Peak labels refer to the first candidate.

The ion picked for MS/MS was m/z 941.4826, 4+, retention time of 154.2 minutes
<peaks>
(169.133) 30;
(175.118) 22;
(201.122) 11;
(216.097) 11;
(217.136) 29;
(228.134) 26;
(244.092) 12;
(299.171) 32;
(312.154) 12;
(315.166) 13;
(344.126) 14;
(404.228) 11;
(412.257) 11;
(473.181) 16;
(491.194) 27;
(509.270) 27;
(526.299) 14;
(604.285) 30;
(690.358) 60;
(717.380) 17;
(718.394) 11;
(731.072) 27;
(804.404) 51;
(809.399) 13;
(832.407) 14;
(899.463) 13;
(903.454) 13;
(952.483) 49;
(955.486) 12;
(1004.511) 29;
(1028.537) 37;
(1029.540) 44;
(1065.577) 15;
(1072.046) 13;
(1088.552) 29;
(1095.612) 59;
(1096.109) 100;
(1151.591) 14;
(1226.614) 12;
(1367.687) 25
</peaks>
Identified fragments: 690.36 y7, 804.40 y8 +N, 903.45 y9 +V, 1004.51 y10 +T, 1028.54 y29(3+), 228.13 b3 +AGV, 299.17 b4 +A, 412.26 b5 +L, 526.30 b6 +N, 1072.05 b22(2+), 315.17 y3-17, 509.27 b6-17, 955.49 b20-17(2+)
Peptide candidates:
  AGVALNPGTPAESVAHLLDLTDLIC[Carbamidomethyl]VMTVNPGFGGQK: highly likely
PTMs: carbamidomethylation on C25
Calculated monoisotopic mass: 3761.9121 Da
Bonds covered: 10 of 36
From protein: Ribulose-phosphate 3-epimerase (rpe, Q5LVC3)
Position in protein: 115-151
Observed mass: 3761.901 Da
Order not fixed by the main ion series: A1-V3, P7-G8, T9-D22, L23-M27, P31-K37

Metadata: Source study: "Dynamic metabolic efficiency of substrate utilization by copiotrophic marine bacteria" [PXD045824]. Species in the dataset: Alteromonas macleodii and Ruegeria pomeroyi DSS-3. Conditions of this sample: strain: DSS-3; material: cells; medium: glucose + acetate. The proteins were cleaved with trypsin. Mass spectrometer used: Orbitrap Fusion.